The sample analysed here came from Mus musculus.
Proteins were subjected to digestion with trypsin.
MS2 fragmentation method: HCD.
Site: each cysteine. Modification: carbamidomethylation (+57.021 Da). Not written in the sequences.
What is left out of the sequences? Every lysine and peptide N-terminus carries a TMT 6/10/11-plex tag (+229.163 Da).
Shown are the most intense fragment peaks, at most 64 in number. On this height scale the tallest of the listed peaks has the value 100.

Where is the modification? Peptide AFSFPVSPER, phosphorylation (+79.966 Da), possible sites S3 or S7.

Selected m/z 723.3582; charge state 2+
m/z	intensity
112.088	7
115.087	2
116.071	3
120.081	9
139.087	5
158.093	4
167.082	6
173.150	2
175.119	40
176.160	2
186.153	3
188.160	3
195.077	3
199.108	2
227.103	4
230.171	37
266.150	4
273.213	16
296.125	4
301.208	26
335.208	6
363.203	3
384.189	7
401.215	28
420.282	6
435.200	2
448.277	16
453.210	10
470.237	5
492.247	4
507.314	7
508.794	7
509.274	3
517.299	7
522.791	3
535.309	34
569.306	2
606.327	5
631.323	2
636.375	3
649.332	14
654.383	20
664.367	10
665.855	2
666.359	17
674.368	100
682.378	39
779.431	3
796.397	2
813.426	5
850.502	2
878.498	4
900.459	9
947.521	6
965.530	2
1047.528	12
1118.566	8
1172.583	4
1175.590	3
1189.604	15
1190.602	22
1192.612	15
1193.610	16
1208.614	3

The modification resides on S7; written in full, AFSFPVS[+79.9663]PER. When tested against b3 at 535.309, b4 at 682.378 and b6 at 878.498, the placement at S7 holds and the placement at S3 does not.

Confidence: almost certain
Explained peaks: R-NH3 immonium at 112.088; F immonium at 120.081; y1-NH3 at 158.093; y1 at 175.119; internal-PE-CO at 199.108; internal-PE at 227.103; cleaved tag at 230.171; a1 at 273.213; b1 at 301.208; y3-NH3 at 384.189; y3 at 401.215; a2 at 420.282; b2 at 448.277; y4-H3PO4 at 470.237; a3 at 507.314; b3-H2O at 517.299; b3 at 535.309; y5-H3PO4 at 569.306; a4 at 654.383; b4-H2O at 664.367; y6-H3PO4 at 666.359; parent-H3PO4 2+ at 674.368; b4 at 682.378; b5 at 779.431; y7-H3PO4 at 813.426; a6 at 850.502; b6 at 878.498; y8-H3PO4 at 900.459; b7-H3PO4 at 947.521; y9-H3PO4 at 1047.528